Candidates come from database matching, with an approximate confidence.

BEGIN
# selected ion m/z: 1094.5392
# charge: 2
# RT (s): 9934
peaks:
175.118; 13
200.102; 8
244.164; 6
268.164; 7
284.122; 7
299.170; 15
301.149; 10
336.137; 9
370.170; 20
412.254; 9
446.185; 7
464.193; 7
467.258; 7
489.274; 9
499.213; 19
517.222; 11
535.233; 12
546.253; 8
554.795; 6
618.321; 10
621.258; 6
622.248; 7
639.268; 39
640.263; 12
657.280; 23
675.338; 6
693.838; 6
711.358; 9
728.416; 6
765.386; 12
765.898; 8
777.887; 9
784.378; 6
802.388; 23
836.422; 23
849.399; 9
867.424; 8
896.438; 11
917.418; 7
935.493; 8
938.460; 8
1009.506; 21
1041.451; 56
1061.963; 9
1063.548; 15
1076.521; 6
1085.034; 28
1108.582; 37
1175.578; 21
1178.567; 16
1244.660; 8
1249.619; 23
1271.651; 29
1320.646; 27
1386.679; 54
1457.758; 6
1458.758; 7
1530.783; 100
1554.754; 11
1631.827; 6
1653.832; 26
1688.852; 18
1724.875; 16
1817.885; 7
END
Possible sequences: {"ALGGHFQGQLVYDPAVAQTSE": "very high"}
Mass error: +1.9 ppm
Cleavages seen: 11 of 20
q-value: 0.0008
Specificity: one end was not made by the enzyme
Identified fragments: internal-PAV at 268.164, internal-DPA at 284.122, b(4) at 299.170, internal-AQT at 301.149, y(3) at 336.137, y(4)-H2O at 446.185, y(4) at 464.193, internal-PAVAQ at 467.258, y(5)-H2O at 517.222, y(5) at 535.233, b(11)²⁺ at 554.795, b(13)²⁺ at 693.838, b(7) at 711.358, b(15)²⁺ at 777.887, y(8)-H2O at 784.378, y(8) at 802.388, b(9) at 896.438, y(9) at 917.418, b(10) at 1009.506, b(11) at 1108.582, b(12) at 1271.651, b(13) at 1386.679, b(15) at 1554.754, b(16) at 1653.832, b(17) at 1724.875
Looks chimeric with: PSGQEGTPLAADQVAFEQSVR (2+, m/z 1094.04): y(1) at 175.118, b(4) at 370.170, y(4) at 489.274, b(5) at 499.213, y(5) at 618.321, b(7) at 657.280, y(6) at 765.386, y(7) at 836.422, y(8) at 935.493, b(10) at 938.460, y(9) at 1063.548, y(10) at 1178.567, y(11) at 1249.619, y(12) at 1320.646, y(14) at 1530.783, y(15) at 1631.827, y(16) at 1688.852, y(17) at 1817.885

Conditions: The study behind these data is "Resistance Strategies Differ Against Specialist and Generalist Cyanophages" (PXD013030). Conditions of this sample: organism: Synechococcus; treatment: cyanophage infection. The digestion used trypsin. Precursors were fragmented using HCD; instrument: Q Exactive.